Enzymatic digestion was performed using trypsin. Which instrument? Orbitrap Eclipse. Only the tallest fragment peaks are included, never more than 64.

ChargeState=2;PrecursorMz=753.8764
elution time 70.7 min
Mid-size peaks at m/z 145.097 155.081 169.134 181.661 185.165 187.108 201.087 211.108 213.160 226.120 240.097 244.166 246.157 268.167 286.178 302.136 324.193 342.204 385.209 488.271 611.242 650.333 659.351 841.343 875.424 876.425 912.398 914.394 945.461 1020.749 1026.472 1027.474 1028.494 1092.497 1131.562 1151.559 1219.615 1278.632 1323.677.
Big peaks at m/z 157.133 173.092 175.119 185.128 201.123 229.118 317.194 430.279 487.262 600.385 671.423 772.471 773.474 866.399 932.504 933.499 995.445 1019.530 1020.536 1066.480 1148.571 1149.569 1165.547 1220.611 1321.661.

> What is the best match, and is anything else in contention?
1. EVLVAETDEQAFR - 99%

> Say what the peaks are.
175.119	y1
201.123	a2
211.108	b2-H2O
229.118	b2
302.136	int AET
324.193	b3-H2O
342.204	b3
866.399	y7
995.445	y8
1066.480	y9
1165.547	y10
1278.632	y11
Probable co-eluting peptide: IATAESC[+57.0215]TAGLLAAR (2+), giving b2 185.128, y2 246.157, b3 286.178, y3 317.194, y4 430.279, y6 600.385, y7 671.423, y8 772.471, y9 932.504, y10 1019.530, y11 1148.571, y12 1219.615